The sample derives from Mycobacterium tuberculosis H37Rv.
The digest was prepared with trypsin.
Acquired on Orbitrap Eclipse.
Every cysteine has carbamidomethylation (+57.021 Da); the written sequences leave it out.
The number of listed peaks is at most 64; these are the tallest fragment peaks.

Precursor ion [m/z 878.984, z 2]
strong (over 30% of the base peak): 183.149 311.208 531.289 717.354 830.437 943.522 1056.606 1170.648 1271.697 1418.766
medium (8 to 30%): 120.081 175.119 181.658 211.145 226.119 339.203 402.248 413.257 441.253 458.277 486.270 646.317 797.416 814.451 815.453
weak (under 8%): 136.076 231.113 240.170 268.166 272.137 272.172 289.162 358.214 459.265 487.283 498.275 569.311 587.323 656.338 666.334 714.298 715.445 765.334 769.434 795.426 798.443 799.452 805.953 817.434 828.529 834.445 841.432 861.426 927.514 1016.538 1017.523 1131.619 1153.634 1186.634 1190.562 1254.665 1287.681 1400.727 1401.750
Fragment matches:
y1 175.12
y2 289.16
y3 402.25
y4 531.29
y5 646.32
y6 717.35
y7 830.44
y8 943.52
y9 1056.61
y10 1170.65
y11 1271.70
y12 1418.77
b3 226.12
b4 339.20
b5 486.27
b6 587.32
b8 814.45
y2-NH3 272.14
y11-NH3 1254.67
y12-NH3 1401.75
y14-H2O(2+) 805.95
b6-H2O 569.31
b8-NH3 797.42
a4 311.21
a5 458.28
internal-PI-CO 183.15
internal-PI 211.15
internal-GPI 268.17
internal-PIF 358.21
immonium F 120.08
Peptide call: AGPIFTNLLLADEINR, almost certain
Modifications: none; Molecular formula: C79H129N21O24; Calculated mass: 1755.9519 Da; Bond coverage: 13 of 15; Protein match: Probable methanol dehydrogenase transcriptional regulatory protein MoxR3 (moxR3, O53314); Taxon: Mycobacterium tuberculosis; Measured neutral mass: 1755.953 Da